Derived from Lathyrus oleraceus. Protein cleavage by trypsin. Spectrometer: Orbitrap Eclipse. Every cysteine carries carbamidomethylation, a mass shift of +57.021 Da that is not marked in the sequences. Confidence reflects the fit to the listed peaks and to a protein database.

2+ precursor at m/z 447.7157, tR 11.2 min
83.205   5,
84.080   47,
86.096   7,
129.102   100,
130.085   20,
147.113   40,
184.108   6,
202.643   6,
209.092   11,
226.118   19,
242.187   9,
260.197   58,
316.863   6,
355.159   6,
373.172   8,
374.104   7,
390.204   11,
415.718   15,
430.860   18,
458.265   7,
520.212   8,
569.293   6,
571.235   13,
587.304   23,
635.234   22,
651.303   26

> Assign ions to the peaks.
147.11 is y1 +K, 260.20 is y2 +L, 651.30 is y5 +EM(+15.99)D, 390.20 is y6++ +K, 373.17 is b3 +DKE, 520.21 is b4 +M(+15.99), 635.23 is b5 +D, 129.10 is y1-H2O, 130.09 is y1-NH3, 242.19 is y2-H2O, 458.27 is y4-CH4SO, 587.30 is y5-CH4SO, 226.12 is b2-H2O, 355.16 is b3-H2O, 571.24 is b5-CH4SO, 415.72 is precursor-CH4SO++, 84.08 is imm. K-NH3, 86.10 is imm. L/I

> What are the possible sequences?
#1 DKEM(+15.99)DLK, 0.99

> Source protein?
Chaperone protein ClpC, chloroplastic (P35100, Pisum sativum), residues 536 to 542; the same sequence is also encoded elsewhere (other genes: 2).

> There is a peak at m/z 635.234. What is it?
The peak at m/z 635.234 belongs to b5, i.e. the first 5 residues (DKEMD), charge 1+.

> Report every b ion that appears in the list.
b3, b4 and b5.

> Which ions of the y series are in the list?
y1, y2, y5 and y6.